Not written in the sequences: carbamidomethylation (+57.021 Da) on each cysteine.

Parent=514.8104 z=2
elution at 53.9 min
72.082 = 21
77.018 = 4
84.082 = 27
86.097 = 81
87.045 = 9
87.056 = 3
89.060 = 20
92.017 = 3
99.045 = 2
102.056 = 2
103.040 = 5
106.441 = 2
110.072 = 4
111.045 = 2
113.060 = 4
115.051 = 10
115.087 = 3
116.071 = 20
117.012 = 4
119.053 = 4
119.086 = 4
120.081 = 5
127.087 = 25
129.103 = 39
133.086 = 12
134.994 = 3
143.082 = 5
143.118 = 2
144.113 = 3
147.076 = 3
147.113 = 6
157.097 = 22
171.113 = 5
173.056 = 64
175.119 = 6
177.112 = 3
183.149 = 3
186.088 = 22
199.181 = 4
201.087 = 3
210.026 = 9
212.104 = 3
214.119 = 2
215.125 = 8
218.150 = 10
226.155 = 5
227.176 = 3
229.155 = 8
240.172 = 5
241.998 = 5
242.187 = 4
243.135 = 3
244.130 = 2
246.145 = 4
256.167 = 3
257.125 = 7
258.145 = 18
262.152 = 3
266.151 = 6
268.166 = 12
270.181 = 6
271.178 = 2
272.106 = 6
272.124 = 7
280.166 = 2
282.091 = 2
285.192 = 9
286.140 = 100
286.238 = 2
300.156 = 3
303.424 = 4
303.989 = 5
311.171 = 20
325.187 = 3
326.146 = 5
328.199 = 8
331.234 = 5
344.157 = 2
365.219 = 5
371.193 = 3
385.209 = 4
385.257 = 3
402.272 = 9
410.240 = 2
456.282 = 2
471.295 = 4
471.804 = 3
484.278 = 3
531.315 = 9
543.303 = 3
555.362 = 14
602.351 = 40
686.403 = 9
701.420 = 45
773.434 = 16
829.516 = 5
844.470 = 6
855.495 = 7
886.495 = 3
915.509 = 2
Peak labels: nothing assigned
Best candidate: not identified

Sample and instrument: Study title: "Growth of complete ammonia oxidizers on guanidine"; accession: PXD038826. Species: Candidatus Nitrospira inopinata. Digestion protease: trypsin. Mass spectrometer Q Exactive HF, fragmentation HCD.